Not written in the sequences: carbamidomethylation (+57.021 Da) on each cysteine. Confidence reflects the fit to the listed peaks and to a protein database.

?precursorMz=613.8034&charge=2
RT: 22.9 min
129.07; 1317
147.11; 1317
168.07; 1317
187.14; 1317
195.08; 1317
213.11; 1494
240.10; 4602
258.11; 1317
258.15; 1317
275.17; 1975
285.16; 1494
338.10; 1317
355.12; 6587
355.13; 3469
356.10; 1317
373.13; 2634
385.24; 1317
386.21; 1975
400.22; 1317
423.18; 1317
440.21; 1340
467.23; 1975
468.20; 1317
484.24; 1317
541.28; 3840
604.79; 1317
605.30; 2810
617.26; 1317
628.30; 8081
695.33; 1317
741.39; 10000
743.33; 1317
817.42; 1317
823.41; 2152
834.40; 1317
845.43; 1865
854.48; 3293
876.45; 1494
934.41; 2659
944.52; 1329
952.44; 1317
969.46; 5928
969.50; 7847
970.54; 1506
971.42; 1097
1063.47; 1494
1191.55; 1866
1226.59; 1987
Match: EQDLLSHEQK (very high)
Modifications: none
Chemical formula: C51H83N15O20
Monoisotopic mass: 1225.5939 Da
Cleavages seen: 7 of 9
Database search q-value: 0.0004
Residues the ladder does not order: E1-Q2, H7-E8
Peak annotations: 147.11 y(1); 240.10 b(2)-H2O; 258.11 b(2); 258.15 y(2)-NH3; 275.17 y(2); 355.12 b(3)-H2O; 356.10 b(3)-NH3; 373.13 b(3); 386.21 y(3)-H2O; 467.23 int. LSHE; 541.28 y(4); 604.79 p-H2O²⁺; 628.30 y(5); 741.39 y(6); 854.48 y(7); 934.41 b(8)-H2O; 952.44 b(8); 969.50 y(8); 1063.47 b(9)-NH3

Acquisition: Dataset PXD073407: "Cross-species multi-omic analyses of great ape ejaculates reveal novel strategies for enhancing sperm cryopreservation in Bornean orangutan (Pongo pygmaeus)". The study covers Pan troglodytes and Pongo pygmaeus. Sample conditions: material: seminal plasma. The digesting enzyme was trypsin. Data acquired on Orbitrap Fusion.